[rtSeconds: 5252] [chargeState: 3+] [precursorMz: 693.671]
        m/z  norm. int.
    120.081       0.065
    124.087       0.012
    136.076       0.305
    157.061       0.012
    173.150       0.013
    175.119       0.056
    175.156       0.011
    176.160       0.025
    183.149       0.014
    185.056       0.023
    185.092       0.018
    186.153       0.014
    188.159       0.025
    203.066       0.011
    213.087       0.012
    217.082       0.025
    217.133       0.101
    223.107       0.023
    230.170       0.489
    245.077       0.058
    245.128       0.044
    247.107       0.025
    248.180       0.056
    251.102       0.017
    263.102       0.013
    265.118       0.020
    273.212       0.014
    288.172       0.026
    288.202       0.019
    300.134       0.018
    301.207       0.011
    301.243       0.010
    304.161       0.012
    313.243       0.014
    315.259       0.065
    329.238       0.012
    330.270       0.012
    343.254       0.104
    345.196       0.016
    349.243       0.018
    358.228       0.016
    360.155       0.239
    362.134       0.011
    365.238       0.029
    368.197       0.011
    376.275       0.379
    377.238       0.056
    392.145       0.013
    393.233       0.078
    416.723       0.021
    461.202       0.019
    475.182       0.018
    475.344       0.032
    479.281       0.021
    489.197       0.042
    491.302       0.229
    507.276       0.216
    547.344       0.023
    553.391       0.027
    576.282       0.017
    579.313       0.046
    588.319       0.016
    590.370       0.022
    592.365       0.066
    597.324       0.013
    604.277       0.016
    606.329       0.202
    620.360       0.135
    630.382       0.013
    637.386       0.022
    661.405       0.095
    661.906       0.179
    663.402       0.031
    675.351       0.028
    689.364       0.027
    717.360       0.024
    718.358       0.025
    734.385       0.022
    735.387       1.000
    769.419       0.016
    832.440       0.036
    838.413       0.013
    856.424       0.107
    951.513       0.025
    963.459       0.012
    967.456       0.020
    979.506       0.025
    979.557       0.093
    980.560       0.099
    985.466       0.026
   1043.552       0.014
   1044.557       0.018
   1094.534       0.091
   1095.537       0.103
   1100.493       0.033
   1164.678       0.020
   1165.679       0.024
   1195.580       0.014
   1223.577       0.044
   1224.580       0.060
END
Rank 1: (+229.16)-YNLDPFDEYSDDK(+229.16)
Match confidence: 99%
Neutral mass: 2077.991 Da
Fragment matches:
m/z 120.08: F immonium
m/z 136.08: Y immonium
m/z 185.06: int. SD-H2O
m/z 185.09: int. DP-CO
m/z 203.07: int. SD
m/z 213.09: int. DP
m/z 217.08: int. DE-CO
m/z 217.13: int. PF-CO
m/z 223.11: int. YS-CO
m/z 230.17: intact tag
m/z 245.08: int. DE
m/z 245.13: int. PF
m/z 251.10: int. YS
m/z 263.10: int. FD
m/z 360.16: int. DPF
m/z 365.24: a(1)
m/z 376.28: y(1)
m/z 392.15: int. FDE
m/z 393.23: b(1)
m/z 475.18: int. DPFD
m/z 479.28: a(2)
m/z 489.20: int. PFDE
m/z 491.30: y(2)
m/z 507.28: b(2)
m/z 588.32: y(3)-H2O
m/z 592.37: a(3)
m/z 606.33: y(3)
m/z 620.36: b(3)
m/z 675.35: y(4)-H2O
m/z 718.36: b(4)-NH3
m/z 735.39: b(4)
m/z 832.44: b(5)
m/z 838.41: y(5)-H2O
m/z 856.42: y(5)
m/z 951.51: a(6)
m/z 967.46: y(6)-H2O
m/z 979.51: b(6)
m/z 985.47: y(6)
m/z 1094.53: b(7)
m/z 1095.54: b(7) isotope
m/z 1100.49: y(7)
m/z 1195.58: a(8)
m/z 1223.58: b(8)
m/z 1224.58: b(8) isotope

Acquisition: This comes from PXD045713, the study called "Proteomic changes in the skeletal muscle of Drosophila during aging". The sample was obtained from Drosophila melanogaster. Proteolysis was carried out with trypsin. Precursors were fragmented using HCD; instrument: Orbitrap Fusion.